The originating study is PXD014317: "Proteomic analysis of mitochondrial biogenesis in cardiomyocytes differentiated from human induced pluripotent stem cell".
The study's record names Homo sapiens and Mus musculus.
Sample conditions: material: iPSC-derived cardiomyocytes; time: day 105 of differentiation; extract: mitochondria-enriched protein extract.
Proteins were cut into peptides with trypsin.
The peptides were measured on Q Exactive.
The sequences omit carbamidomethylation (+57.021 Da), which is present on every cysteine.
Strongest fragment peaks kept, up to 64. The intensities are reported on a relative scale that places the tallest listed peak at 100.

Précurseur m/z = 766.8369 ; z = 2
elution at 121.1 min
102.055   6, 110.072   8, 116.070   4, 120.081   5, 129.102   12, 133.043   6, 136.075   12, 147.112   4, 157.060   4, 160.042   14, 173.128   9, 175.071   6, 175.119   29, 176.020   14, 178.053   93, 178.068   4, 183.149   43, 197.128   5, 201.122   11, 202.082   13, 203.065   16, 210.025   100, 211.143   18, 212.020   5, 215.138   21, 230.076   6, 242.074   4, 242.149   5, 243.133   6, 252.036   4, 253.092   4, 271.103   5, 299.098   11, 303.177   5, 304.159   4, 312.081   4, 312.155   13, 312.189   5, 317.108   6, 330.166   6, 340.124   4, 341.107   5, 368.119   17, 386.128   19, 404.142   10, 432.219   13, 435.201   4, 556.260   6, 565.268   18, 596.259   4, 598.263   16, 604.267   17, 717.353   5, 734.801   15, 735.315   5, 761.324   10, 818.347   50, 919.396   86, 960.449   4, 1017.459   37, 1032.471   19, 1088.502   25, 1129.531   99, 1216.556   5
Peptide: SDGGSPITGYYMER
Assignment confidence: firm, 99%
Intensity explained: 53%
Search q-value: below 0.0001
Source protein: Titin (TTN, Q8WZ42)
Organism: Homo sapiens
Measured neutral mass: 1531.659 Da
Residues whose order the peaks leave open: S1-D2
Peak labels: 175.12: y1; 304.16: y2; 435.20: y3; 598.26: y4; 761.32: y5; 818.35: y6; 919.40: y7; 1032.47: y8; 1129.53: y9; 565.27: y9++; 1216.56: y10; 203.07: b2; 317.11: b4; 404.14: b5; 556.26: y9-H2O++; 242.07: b3-H2O; 299.10: b4-H2O; 386.13: b5-H2O; 596.26: b7-H2O; 175.07: a2; 183.15: internal-PI-CO; 197.13: internal-IT-H2O; 202.08: internal-GGS; 211.14: internal-PI; 215.14: internal-IT; 230.08: internal-DGG; 312.19: internal-PIT; 102.06: immonium E; 136.08: immonium Y
Looks chimeric with: ELSLAGNELGDEGAR, charge 2, m/z 765.87; its peaks: 243.13: b2; 303.18: y3; 330.17: b3; 432.22: y4; 604.27: y6; 717.35: y7; 1017.46: y10